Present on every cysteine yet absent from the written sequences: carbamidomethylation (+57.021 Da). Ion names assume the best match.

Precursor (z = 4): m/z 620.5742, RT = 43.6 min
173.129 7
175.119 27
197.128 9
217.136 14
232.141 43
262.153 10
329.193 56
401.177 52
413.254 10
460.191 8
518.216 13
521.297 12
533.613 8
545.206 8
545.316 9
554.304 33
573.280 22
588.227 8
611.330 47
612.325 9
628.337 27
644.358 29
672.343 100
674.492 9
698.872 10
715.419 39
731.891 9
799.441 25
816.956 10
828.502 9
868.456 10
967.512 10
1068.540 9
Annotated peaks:
175.119 y1 +R
232.141 y2 +G
329.193 y3 +P
554.304 y5 +PQ
611.330 y6 +G
967.512 y8 +NK(+114.04)
1068.540 y9 +T
698.872 y12 2+ +SLQ
573.280 b4
672.343 b5 +V
868.456 b7 +PV
197.128 int VP
Interpretation: RWETVPVSQSLQTNK(+114.04)GPQPGR
Match confidence: firm
Mods: a diglycine remnant of ubiquitin on K15
Theoretical neutral mass: 2478.2728 Da
Share of listed intensity explained: 54%
Cleavages seen: 11 of 20
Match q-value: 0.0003
Protein match: Vacuolar protein-sorting-associated protein 36 (Vps36, Q91XD6)
Residues: 130-150
Species: Mus musculus

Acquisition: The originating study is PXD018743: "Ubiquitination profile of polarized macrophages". Species sampled: Mus musculus. The sample: material: macrophages; treatment: interleukin-4; extract: K-ε-GG ubiquitin remnant peptide enrichment. enzyme=trypsin. Run on Q Exactive, fragmented with HCD.